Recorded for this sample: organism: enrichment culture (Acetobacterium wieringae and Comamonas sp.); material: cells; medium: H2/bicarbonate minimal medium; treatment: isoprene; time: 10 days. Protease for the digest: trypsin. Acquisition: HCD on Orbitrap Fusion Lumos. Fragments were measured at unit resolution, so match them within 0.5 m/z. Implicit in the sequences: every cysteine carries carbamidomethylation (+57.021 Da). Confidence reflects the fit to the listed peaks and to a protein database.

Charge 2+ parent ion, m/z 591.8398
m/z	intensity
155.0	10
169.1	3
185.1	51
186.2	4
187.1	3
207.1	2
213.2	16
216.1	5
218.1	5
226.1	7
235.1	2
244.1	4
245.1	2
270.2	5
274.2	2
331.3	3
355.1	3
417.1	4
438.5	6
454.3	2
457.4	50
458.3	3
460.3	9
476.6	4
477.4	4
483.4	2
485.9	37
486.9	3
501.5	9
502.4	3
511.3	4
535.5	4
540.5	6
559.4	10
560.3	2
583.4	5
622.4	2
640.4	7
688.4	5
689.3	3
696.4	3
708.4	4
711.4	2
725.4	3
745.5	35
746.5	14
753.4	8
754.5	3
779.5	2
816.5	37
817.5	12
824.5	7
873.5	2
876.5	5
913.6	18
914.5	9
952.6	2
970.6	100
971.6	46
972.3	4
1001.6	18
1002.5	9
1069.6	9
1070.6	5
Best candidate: IVGPAGEVEIAK (firm)
PTMs: none
Molecular formula: C53H91N13O17
Matched intensity: 74%
Neutral mass: 1181.665 Da
Residues whose order the peaks leave open: A11-K12
Peak assignments: 185.1 a2; 213.2 b2; 218.1 y2; 270.2 b3; 331.3 y3; 457.4 y9++; 460.3 y4; 477.4 b6-H2O; 485.9 y10++; 535.5 y11++; 559.4 y5; 560.3 y5 iso1; 688.4 y6; 689.3 y6 iso1; 745.5 y7; 746.5 y7 iso1; 816.5 y8; 817.5 y8 iso1; 824.5 a9; 913.6 y9; 914.5 y9 iso1; 952.6 y10-H2O; 970.6 y10; 971.6 y10 iso1; 1069.6 y11; 1070.6 y11 iso1